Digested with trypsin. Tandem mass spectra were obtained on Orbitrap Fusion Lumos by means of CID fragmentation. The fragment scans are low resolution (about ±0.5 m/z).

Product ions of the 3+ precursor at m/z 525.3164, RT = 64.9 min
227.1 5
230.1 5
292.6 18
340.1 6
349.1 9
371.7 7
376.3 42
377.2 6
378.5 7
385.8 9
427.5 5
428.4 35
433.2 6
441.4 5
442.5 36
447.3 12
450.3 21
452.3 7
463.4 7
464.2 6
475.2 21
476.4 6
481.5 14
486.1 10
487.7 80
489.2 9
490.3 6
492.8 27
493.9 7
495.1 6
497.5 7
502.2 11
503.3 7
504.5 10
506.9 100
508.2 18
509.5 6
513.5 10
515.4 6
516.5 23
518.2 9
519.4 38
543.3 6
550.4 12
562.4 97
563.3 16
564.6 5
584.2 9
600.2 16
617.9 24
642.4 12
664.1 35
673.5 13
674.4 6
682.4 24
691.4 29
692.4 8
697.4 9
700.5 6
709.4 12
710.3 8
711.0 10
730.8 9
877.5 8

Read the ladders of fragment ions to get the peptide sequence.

The precursor's neutral mass is 1572.927 Da, given m/z 525.3164 and charge 3+.

y ions in order from the C-terminus, measured from water plus a proton (19.018):
y1 376.3: +357.3 = K(+229.16)
y2 475.2: +98.9 = V
y3 562.4: +87.2 = S
y4 691.4: +129.0 = E
y5 877.5: +186.1 = W
Delta mass, final y ion to intact peptide (MH+): 696.4 = a gap, not read here

Take a proton (1.007) as the start and read the b series from the N-terminus:
b(n) 340.1: +339.1 = a gap, not read here
b(n) 697.4: +357.3 = K(+229.16)

These singly charged ions give only part of the sequence: <gap 339.1>K[TMT6plex]WESVK[TMT6plex].

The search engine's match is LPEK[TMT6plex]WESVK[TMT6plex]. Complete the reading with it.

LPE accounts for the 339.1 gap (calc. 339.179).
Calculated mass 1572.928 Da; observed 1572.927 Da.

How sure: confident
Assignments:
340.1  b3
349.1  b4++
376.3  y1
377.2  y1 isotope
442.5  b5++
475.2  y2
487.7  y8+++
506.9  b6++
519.4  p-H2O+++
550.4  b7++
562.4  y3
563.3  y3 isotope
600.2  b8++
617.9  y6++
682.4  y7++
691.4  y4
692.4  y4 isotope
697.4  b4
877.5  y5